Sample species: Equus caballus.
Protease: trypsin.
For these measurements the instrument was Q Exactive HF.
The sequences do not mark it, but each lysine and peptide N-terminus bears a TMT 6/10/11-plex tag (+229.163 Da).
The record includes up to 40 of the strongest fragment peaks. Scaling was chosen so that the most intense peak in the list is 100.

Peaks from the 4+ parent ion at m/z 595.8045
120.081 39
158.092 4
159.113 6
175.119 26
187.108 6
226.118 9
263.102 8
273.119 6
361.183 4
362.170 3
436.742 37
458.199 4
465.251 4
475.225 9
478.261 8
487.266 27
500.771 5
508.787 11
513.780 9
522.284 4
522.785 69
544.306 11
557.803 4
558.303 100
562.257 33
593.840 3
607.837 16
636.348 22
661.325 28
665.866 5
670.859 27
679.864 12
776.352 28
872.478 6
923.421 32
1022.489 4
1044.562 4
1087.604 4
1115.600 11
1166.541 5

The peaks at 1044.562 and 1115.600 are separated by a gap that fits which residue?
The gap comes to 71.038. The residue that fits is alanine (A), residue mass 71.037.

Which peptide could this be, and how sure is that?
RGTGGVDTAAVGSVFDVSNADR, probability 99%

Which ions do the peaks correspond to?
120.081 imm(F), 158.092 y1-NH3, 159.113 internal SV-CO, 175.119 y1, 187.108 internal SV, 263.102 internal FD, 273.119 y2-NH3, 361.183 y3, 362.170 internal VFD, 436.742 b7++, 458.199 y4-NH3, 475.225 y4, 478.261 b8-H2O++, 487.266 b8++, 513.780 b9-H2O++, 522.785 b9++, 558.303 b10++, 562.257 y5, 607.837 b11++, 636.348 b12++, 661.325 y6, 670.859 b13-H2O++, 679.864 b13++, 776.352 y7, 872.478 b7, 923.421 y8, 1022.489 y9, 1044.562 b9, 1087.604 a10, 1115.600 b10, 1166.541 y11